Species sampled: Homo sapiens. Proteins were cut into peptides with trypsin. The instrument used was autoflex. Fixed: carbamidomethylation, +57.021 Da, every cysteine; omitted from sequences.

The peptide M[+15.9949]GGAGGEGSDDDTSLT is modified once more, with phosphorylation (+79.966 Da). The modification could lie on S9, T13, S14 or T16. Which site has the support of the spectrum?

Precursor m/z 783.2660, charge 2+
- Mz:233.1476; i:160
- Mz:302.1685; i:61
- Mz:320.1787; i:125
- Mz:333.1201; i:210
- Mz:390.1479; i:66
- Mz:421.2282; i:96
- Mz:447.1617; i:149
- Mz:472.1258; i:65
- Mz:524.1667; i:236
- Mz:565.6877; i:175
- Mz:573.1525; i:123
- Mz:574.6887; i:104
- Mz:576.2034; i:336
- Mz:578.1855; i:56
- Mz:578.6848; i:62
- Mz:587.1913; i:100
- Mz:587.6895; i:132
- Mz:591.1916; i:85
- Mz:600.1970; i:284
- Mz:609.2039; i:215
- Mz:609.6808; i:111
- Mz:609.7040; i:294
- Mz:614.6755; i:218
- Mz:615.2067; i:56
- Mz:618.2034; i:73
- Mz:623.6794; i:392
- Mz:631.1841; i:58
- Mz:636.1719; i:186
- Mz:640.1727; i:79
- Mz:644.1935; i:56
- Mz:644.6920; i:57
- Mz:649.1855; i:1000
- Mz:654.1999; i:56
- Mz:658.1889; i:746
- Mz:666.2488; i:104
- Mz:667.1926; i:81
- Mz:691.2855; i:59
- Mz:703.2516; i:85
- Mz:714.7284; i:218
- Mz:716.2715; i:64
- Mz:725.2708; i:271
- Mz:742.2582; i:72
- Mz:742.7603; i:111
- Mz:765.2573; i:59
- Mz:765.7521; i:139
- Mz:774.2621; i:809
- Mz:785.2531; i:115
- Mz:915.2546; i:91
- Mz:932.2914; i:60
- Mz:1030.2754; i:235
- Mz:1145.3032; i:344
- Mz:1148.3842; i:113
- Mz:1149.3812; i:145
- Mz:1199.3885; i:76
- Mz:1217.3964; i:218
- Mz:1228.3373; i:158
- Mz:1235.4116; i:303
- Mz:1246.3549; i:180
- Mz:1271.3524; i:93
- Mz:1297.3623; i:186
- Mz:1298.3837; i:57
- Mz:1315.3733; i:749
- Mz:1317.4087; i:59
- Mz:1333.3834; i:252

M[+15.9949]GGAGGEGS[+79.9663]DDDTSLT, modified at S9. Supporting ion data: y4 at 421.2282, b11 at 1030.2754 and b12 at 1145.3032. Fit: S9, not T13. The ions b11 at 1030.2754, b12 at 1145.3032 and b13 at 1246.3549 fit S9 and not S14. The modification must be on S9, not on T16, to fit b11 at 1030.2754, b12 at 1145.3032 and b14 at 1333.3834.

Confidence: very high, 99%
Labelled peaks:
precursor-H2O^2	774.2621
b14-H2O	1315.3733
b12	1145.3032
b7	576.2034
b14-H3PO4	1235.4116
b14	1333.3834
b11	1030.2754
b4	333.1201
b13	1246.3549
y2	233.1476
b13-H2O	1228.3373
b6	447.1617
b13-H3PO4 iso1	1149.3812
y3	320.1787
b13-H3PO4	1148.3842
y4	421.2282
b10	915.2546
b5	390.1479
y3-H2O	302.1685
b11-H3PO4	932.2914
b8-H2O	615.2067